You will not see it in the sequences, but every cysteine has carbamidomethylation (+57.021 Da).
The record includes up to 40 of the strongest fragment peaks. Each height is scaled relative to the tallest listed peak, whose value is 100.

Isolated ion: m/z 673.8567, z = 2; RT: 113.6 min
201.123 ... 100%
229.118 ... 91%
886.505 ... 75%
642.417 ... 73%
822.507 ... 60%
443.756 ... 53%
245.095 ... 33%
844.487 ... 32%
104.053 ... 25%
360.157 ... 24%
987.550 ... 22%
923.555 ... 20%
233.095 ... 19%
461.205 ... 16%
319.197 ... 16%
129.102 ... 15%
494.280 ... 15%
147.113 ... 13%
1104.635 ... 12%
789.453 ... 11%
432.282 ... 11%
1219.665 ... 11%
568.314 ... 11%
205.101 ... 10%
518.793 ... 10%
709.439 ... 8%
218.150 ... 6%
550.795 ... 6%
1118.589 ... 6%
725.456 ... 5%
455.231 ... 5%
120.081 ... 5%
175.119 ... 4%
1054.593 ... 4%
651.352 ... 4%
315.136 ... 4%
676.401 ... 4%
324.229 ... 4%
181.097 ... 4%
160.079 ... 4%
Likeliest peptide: DLMTPM[Oxidation]PLITAK (confidence 99%)
Calculated monoisotopic mass: 1345.6985 Da | Precursor error: +0.2 ppm | Bonds covered: 9 of 11 | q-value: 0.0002 | Protein: Inosine-5'-monophosphate dehydrogenase (guaB, B9L902)
Fragment matches: 104.053 = M immonium | 129.102 = y1-H2O | 147.113 = y1 | 201.123 = a2 | 205.101 = internal MT-CO | 218.150 = y2 | 229.118 = b2 | 233.095 = internal MT | 245.095 = internal PM[Oxidation] | 319.197 = y3 | 324.229 = internal PLI | 360.157 = b3 | 432.282 = y4 | 443.756 = y8^2 | 455.231 = internal PM[Oxidation]PL | 461.205 = b4 | 494.280 = y9^2 | 550.795 = y10-H2O^2 | 568.314 = internal PM[Oxidation]PLI | 642.417 = y6 | 725.456 = y7-CH4SO | 789.453 = y7 | 822.507 = y8-CH4SO | 886.505 = y8 | 923.555 = y9-CH4SO | 987.550 = y9 | 1054.593 = y10-CH4SO | 1118.589 = y10

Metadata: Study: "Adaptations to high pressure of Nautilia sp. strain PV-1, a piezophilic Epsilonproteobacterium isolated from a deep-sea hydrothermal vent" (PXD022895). The sample comes from Nautilia sp. PV-1. Experimental condition: strain: PV-1; material: cells; genome: NZ_CP026530. Proteolytic enzyme: trypsin. The spectra were recorded on Q Exactive HF.